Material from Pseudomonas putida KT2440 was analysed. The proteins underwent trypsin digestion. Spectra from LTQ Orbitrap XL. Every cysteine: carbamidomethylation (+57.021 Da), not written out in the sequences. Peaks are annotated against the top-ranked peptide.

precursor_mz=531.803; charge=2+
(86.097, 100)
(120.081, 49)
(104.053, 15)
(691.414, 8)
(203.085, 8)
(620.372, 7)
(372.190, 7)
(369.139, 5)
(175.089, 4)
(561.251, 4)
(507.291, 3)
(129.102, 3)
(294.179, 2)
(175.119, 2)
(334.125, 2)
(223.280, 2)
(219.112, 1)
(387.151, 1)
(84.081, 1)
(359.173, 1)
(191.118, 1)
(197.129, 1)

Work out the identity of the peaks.
86.097: L/I immonium, 120.081: F immonium, 691.414: y(6), 620.372: y(5), 372.190: b(3), 507.291: y(4), 129.102: y(1)-H2O, 294.179: y(2), 219.112: int FA, 84.081: K-NH3 immonium, 191.118: int FA-CO, 197.129: a(2)

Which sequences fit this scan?
[Gln->pyro-Glu]-QLFAINVFK, 99%